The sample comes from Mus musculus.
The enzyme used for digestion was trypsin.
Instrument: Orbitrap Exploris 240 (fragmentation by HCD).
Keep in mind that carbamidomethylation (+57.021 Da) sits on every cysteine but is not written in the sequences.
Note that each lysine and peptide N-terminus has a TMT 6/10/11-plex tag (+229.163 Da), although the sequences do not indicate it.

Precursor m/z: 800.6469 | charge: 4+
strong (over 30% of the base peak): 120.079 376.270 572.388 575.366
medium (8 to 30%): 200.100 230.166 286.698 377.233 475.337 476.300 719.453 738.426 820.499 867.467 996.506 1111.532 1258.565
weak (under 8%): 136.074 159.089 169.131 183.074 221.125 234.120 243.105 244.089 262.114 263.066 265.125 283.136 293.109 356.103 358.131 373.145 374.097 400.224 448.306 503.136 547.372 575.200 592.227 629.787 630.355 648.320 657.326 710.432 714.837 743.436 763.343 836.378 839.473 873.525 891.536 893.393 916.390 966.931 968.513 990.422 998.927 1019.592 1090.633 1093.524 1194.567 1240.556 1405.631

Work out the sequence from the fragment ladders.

Neutral precursor mass: 3198.558 Da, from m/z 800.6469 at charge 4+.

Start at 19.018 (water plus a proton) and follow the y series from the C-terminus:
y1 376.270: +357.252 = K(+229.16)
y2 475.337: +99.067 = V
y3 572.388: +97.051 = P
y4 719.453: +147.065 = F
y5 820.499: +101.046 = T
y6 891.536: +71.037 = A
y7 1019.592: +128.056 = Q
y8 1090.633: +71.041 = A
The whole peptide (MH+) lies 2108.93 above the last y ion, matching residues not identified by this step

Reading from the N-terminal end, the b series starts at a proton (1.007):
b1 377.233: +376.226 = F with the terminal +229.16
b2 476.300: +99.067 = V
b3 575.366: +99.066 = V
b4 738.426: +163.060 = Y
b5 867.467: +129.041 = E
b6 996.506: +129.039 = E
b7 1111.532: +115.026 = D
b8 1258.565: +147.033 = M(+15.99)
b9 1405.631: +147.066 = F

Joining the ladders at b 1405.631 and y 1090.633: 704.31 = residues not identified by this step

Result: FVVYEEDM[+15.9949]F[gap 704.31]AQATFPVK, incomplete where a mass is shown.

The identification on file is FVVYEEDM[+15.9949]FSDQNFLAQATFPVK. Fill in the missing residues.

SDQNFL accounts for the 704.31 gap (calc. 704.313).
The peptide's calculated mass is 3198.599 Da.

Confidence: 99%
Matched peaks: 120.079 is imm(F); 136.074 is imm(Y); 200.100 is internal-AQ; 230.166 is intact tag; 234.120 is internal-NF-28; 243.105 is internal-QN; 244.089 is internal-DQ; 262.114 is internal-NF; 263.066 is internal-DM[+15.9949]; 286.698 is y3^2+; 293.109 is internal-YE; 358.131 is internal-DQN; 376.270 is y1; 377.233 is b1; 448.306 is a2; 475.337 is y2; 476.300 is b2; 547.372 is a3; 572.388 is y3; 575.366 is b3; 710.432 is a4; 719.453 is y4; 738.426 is b4; 820.499 is y5; 839.473 is a5; 867.467 is b5; 873.525 is y6-18; 891.536 is y6; 968.513 is a6; 996.506 is b6; 1019.592 is y7; 1090.633 is y8; 1093.524 is b7-18; 1111.532 is b7; 1194.567 is b8-64; 1240.556 is b8-18; 1258.565 is b8; 1405.631 is b9